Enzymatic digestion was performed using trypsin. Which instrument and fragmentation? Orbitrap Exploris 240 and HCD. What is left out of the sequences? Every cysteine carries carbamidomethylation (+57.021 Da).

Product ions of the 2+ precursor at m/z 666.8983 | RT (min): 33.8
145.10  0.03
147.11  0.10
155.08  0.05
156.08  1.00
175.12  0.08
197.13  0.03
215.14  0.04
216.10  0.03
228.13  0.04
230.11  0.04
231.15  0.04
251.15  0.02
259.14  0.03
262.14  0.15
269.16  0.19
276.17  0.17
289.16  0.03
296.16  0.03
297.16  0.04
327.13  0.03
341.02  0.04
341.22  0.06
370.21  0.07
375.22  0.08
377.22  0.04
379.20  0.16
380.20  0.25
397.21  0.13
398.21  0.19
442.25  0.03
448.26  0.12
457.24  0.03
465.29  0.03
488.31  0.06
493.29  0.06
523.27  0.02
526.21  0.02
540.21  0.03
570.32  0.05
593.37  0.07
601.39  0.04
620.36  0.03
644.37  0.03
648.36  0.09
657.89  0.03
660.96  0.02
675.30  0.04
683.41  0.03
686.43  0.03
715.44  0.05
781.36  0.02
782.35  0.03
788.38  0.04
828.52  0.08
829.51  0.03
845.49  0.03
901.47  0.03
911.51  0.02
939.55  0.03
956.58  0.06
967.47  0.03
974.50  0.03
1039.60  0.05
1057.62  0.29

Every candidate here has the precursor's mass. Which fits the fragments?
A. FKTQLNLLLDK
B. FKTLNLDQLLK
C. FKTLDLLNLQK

Choice A (FKTQLNLLLDK). Matches among the b and y ions: 13 for A, 6 for B and 6 for C.

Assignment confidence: confident, 99%
Peak annotations:
147.11 → y1
259.14 → b2-NH3
262.14 → y2
276.17 → b2
341.22 → internal LNL
375.22 → y3
377.22 → b3
488.31 → y4
593.37 → y10^2
601.39 → y5
657.89 → precursor-H2O^2
715.44 → y6
828.52 → y7
845.49 → b7
939.55 → y8-NH3
956.58 → y8
1057.62 → y9